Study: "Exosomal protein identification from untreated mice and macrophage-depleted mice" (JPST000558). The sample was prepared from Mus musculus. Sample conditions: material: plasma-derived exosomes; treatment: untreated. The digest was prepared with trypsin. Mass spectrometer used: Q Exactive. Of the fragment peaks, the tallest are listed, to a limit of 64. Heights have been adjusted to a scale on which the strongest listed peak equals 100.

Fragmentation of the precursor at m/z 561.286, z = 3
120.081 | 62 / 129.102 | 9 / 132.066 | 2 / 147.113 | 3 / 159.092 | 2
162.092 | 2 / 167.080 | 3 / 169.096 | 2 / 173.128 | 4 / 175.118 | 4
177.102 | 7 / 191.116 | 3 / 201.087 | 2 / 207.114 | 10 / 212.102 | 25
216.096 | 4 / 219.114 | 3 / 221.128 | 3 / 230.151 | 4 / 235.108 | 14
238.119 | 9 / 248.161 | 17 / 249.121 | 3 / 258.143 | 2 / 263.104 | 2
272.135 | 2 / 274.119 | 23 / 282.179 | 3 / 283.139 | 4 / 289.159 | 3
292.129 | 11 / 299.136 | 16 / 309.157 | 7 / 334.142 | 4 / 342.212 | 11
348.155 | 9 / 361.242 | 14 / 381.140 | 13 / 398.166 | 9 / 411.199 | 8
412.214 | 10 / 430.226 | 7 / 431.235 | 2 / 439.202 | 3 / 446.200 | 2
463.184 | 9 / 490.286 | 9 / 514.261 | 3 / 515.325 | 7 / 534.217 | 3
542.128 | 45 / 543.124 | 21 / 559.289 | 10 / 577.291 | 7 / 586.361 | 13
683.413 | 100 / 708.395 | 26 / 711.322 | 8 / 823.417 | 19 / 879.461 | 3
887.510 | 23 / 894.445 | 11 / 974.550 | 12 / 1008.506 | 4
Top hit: LSQTFPNADFAEITK
Reliability: 99%
PTMs: none | Chemical formula: C76H116N18O25 | Theoretical neutral mass: 1680.8359 Da | Explained intensity: 36% | Bond coverage: 10 of 14 | Protein's organism: Mus musculus | Neutral mass: 1680.836 Da
Peak annotations: 120.08 -> imm. F, 129.10 -> y(1)-H2O, 147.11 -> y(1), 173.13 -> a(2), 230.15 -> y(2)-H2O, 248.16 -> y(2), 283.14 -> int. PNA, 334.14 -> int. ADF, 348.16 -> int. FAE, 361.24 -> y(3), 398.17 -> int. PNAD, 412.21 -> y(7)^2, 430.23 -> b(4), 463.18 -> int. DFAE, 490.29 -> y(4), 559.29 -> b(5)-H2O, 577.29 -> b(5), 708.40 -> y(6), 823.42 -> y(7), 894.45 -> y(8), 1008.51 -> y(9)